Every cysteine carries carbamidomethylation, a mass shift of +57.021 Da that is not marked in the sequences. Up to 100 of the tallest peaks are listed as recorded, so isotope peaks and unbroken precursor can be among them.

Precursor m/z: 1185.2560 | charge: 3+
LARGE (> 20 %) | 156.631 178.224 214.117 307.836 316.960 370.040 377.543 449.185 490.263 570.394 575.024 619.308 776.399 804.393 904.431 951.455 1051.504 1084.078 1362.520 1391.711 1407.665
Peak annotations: internal NV at 214.117 | y4 at 490.263 | y5 at 619.308 | a7 at 776.399 | b7 at 804.393 | y8 at 904.431 | b8 at 951.455 | y9 at 1051.504 | b12 at 1391.711 | y12 at 1407.665
Assignment: RSGNEFLFQQLAAQNVETINELFEGVETVDR, probability 90%
PTMs: none
Theoretical neutral mass: 3552.7485 Da
Precursor mass error: -0.7 ppm
Measured neutral mass: 3552.746 Da

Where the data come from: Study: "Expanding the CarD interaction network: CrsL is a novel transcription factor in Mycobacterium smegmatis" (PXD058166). The analysed material came from Mycolicibacterium smegmatis. Conditions of this sample: material: cells; genotype: ApeB-FLAG; treatment: anhydrotetracycline induction; dose: 10 ng/mL anhydrotetracycline; time: stationary phase (24 h); medium: Middlebrook 7H9 with 0.2% glycerol and 0.05% Tween 80; extract: anti-FLAG immunoprecipitation eluate. Digestion: trypsin. MS instrument: Orbitrap Fusion Lumos | fragmentation: HCD.